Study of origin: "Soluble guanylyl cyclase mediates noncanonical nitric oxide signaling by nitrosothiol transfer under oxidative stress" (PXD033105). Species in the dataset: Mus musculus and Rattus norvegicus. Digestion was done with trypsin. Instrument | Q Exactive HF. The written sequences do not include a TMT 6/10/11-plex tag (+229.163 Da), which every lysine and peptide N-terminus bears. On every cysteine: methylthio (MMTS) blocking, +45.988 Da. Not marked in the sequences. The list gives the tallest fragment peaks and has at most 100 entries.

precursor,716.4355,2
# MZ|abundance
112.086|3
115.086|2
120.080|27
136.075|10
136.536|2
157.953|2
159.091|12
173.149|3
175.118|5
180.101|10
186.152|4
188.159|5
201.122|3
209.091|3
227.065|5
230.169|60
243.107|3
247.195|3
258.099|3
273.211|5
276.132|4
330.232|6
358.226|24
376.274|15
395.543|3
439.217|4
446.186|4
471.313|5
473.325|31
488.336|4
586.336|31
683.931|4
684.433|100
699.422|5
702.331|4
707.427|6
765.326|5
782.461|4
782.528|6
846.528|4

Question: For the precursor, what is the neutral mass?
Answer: The expression (m/z − 1.00728) × 2 evaluates to 1430.856 Da.

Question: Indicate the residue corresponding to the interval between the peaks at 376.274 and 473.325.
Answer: Measured gap 97.051 versus residue mass 97.053: a match to proline (P).

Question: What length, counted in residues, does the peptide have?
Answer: The peptide is 8 residues long.

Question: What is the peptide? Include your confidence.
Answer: QLDLM(+15.99)LPK
Probability: 99%

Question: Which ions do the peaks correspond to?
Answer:
376.274: y1
473.325: y2
846.528: y5
358.226: b1
471.313: b2
586.336: b3
699.422: b4
782.528: y5-CH4SO
782.461: b5-CH4SO
330.232: a1
684.433: precursor-CH4SO++
707.427: precursor-H2O++
230.169: intact tag

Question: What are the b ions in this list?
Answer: b1, b2, b3 and b4.

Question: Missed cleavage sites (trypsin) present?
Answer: None.

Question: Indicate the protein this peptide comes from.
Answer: Prostacyclin synthase (Ptgis, Q62969, Rattus norvegicus), residues 210 to 217 (not unique: other genes encoding it, 1).